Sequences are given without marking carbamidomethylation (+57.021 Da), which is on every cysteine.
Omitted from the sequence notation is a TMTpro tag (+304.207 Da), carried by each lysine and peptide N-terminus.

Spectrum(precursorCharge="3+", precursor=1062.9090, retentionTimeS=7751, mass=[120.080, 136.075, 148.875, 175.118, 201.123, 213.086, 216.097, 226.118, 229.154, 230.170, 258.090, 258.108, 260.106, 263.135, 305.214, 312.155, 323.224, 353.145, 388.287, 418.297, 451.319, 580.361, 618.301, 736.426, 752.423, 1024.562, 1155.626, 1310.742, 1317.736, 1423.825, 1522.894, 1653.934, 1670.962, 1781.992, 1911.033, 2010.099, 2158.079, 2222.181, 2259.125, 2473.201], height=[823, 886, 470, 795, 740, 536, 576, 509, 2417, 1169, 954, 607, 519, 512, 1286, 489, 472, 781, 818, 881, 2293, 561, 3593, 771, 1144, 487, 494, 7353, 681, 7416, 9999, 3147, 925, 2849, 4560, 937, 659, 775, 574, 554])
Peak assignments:
  229.154 y2 +PL
  1310.742 b6
  1423.825 b7 +I
  1522.894 b8 +V
  1653.934 b9 +M
  1781.992 b10 +Q
  1911.033 b11 +E
  2010.099 b12 +V
  2222.181 b14-H2O
  201.123 TV internal
  216.097 SQ internal
  258.108 QE internal
  260.106 MQ internal
  136.075 immonium Y
  305.214 cleaved tag
Interpretation: KVEETDIVMQEVETVSQQYLPL
Posterior probability: 0.90
Other candidates: none close
PTMs: only the fixed ones | Calculated mass: 3185.7027 Da | Intensity explained: 67% | Bonds covered: 8 of 21 | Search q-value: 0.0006 | Protein: Cytoplasmic dynein 1 heavy chain 1 (Dync1h1, Q9JHU4) | Taxon: Mus musculus | Specificity: one end was not made by the enzyme | Stretches of unproven order: K1-D6, E13-L20, P21-L22

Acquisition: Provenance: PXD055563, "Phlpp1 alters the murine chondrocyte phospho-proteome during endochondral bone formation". This one is from Mus musculus. Sample conditions: material: chondrocytes; extract: total protein (unenriched); fraction: 11. The protease here was trypsin. These spectra were measured on Orbitrap Fusion Lumos.